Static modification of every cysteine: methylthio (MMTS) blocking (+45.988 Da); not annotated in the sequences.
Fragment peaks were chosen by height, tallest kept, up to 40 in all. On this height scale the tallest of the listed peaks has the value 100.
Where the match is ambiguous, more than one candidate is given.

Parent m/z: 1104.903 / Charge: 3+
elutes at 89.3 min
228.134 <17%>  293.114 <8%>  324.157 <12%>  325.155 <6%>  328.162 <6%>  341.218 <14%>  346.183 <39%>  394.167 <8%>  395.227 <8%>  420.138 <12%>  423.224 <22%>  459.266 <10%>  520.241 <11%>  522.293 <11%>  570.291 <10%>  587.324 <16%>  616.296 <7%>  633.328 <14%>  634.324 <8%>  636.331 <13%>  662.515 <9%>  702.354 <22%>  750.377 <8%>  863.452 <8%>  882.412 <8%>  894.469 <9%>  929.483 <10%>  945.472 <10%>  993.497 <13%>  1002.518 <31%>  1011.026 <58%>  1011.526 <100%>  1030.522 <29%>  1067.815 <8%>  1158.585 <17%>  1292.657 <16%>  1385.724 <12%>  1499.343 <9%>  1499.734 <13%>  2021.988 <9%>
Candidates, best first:
1. INLYEIFGDQVPPEVVNNLQTQVDQIGRN (confidence 0.99)
PTMs: none
Elemental formula: C146H230N40O48
Theoretical neutral mass: 3311.6786 Da
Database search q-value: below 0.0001
Source protein: Uncharacterized protein LOC103513825 isoform X1 (LOC103513825, A0A1S3D966)
Position in protein: 72-100
Organism: Diaphorina citri
Neutral mass: 3311.687 Da
Stretches of unproven order: I1-N2, Y4-E5, I6-V11, P12-V16, Q22-V23, G27-N29
Peak assignments: 1011.526 [y18^2 isotope], 1011.026 [y18^2], 346.183 [y3], 1002.518 [y18-NH3^2], 1030.522 [y9], 423.224 [int. VPPE], 702.354 [y6], 1158.585 [y10], 228.134 [b2], 1292.657 [b11], 587.324 [y5], 341.218 [b3], 633.328 [b5], 636.331 [y11^2], 1499.734 [y13], 324.157 [int. PPE], 1385.724 [y12], 520.241 [int. NLYE], 522.293 [int. PPEVV], 570.291 [y5-NH3], 459.266 [y4], 929.483 [y8], 293.114 [int. YE], 750.377 [y13^2], 616.296 [b5-NH3], 328.162 [int. VNN]

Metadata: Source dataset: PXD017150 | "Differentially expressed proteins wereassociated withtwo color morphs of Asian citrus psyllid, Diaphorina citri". Material from Diaphorina citri was analysed. Proteolysis: trypsin. Acquired on Q Exactive.